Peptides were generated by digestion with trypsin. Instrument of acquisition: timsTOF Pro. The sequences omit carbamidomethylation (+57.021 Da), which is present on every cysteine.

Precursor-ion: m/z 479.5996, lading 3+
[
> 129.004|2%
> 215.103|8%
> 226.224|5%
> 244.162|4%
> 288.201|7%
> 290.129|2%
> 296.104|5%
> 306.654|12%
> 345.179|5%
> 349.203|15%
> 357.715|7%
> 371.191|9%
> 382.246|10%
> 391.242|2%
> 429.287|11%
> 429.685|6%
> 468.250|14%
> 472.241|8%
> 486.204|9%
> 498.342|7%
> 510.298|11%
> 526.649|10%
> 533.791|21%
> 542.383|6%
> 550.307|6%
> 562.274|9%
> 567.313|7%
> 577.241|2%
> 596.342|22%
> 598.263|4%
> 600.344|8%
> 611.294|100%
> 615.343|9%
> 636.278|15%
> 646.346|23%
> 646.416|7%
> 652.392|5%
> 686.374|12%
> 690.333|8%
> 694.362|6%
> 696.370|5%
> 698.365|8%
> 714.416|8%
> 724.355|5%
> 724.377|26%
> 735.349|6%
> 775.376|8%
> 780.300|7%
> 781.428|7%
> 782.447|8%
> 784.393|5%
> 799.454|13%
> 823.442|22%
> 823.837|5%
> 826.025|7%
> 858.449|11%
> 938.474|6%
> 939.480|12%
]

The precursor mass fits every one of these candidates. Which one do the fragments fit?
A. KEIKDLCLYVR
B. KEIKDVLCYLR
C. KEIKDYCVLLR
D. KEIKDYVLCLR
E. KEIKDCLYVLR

The answer is KEIKDVLCYLR, option B.

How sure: 0.99
Fragment assignments: {"y2": 288.201, "y8++": 533.791, "b5-H2O": 596.342, "y4": 611.294, "y5": 724.377, "y6": 823.442, "y7": 938.474}